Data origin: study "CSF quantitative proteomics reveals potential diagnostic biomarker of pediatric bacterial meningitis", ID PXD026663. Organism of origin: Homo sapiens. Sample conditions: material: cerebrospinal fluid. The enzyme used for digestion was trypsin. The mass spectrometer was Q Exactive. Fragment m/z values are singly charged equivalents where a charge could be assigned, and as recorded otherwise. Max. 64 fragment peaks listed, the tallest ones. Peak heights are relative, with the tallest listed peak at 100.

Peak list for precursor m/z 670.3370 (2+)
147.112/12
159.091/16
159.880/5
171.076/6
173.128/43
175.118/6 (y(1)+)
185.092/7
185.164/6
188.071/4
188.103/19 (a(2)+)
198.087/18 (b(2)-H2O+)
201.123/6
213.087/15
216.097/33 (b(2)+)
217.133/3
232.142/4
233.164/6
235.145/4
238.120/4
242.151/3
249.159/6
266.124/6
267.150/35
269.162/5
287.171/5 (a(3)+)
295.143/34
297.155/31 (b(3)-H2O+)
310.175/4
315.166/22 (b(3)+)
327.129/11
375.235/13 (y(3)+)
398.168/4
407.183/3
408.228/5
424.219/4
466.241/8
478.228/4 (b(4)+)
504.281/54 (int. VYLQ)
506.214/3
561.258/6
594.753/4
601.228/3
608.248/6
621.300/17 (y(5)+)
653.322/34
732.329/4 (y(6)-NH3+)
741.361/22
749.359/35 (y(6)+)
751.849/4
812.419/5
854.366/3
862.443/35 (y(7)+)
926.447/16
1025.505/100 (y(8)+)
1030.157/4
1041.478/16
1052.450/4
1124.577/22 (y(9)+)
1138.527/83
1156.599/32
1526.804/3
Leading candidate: NTVYLQMN(+0.98)SLR (0.98)
PTMs: deamidation on N8
Chemical formula: C57H94N16O19S
Calculated mass: 1338.6602 Da
Taxon: Homo sapiens
Residues the ladder does not order: N1-T2, M7-N8, S9-L10